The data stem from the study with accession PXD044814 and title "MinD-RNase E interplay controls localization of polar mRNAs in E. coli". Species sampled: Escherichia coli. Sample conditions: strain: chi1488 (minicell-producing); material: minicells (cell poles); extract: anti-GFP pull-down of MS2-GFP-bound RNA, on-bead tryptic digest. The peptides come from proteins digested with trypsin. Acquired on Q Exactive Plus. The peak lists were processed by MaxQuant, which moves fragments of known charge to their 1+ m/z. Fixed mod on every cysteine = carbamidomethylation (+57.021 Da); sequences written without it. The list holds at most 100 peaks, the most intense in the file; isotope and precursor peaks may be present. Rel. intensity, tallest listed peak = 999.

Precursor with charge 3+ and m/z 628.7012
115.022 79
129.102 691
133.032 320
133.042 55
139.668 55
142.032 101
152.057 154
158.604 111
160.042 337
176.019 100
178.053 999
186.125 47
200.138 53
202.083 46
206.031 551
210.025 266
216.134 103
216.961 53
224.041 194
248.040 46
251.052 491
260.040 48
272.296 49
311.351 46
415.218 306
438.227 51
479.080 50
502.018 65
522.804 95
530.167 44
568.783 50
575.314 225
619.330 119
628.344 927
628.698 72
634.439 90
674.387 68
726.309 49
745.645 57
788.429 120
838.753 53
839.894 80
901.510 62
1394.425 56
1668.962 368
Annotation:
m/z 216.134: b2
m/z 575.314: y5
m/z 628.698: precursor³⁺
m/z 674.387: y6
m/z 788.429: y7
m/z 901.510: y8
m/z 1668.962: y15
Hits:
1. SKSLQKPTILNVETVAR, probability 90%
Monoisotopic mass: 1883.0840 Da
Mass error: -1.2 ppm
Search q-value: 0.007
From protein: ADP compounds hydrolase NudE (nudE, P45799)
Organism: Escherichia coli